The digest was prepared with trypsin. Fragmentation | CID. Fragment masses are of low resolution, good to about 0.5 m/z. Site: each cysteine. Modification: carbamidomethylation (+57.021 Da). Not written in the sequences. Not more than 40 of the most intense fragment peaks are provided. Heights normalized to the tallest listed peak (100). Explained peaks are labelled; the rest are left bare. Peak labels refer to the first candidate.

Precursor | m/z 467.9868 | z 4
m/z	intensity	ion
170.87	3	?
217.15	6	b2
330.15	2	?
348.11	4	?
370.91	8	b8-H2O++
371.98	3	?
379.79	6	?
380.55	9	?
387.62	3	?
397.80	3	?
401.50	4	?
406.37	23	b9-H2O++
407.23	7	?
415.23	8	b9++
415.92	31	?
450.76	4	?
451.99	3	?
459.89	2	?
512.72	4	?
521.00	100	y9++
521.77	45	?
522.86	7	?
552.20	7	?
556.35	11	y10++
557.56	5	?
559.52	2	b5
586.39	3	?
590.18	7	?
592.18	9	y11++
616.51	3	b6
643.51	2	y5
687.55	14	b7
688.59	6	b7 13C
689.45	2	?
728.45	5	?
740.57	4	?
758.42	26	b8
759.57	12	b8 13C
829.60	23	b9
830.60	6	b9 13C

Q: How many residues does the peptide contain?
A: It has 18 residues.

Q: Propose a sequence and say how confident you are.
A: {"TDDRAGAAAPTAQQKPDR": "99%"}

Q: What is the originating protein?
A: Secreted protein (SLIV_36430, A0ABN4ELR6), residues 233 to 250.

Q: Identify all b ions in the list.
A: b2, b5, b6, b7, b8 and b9.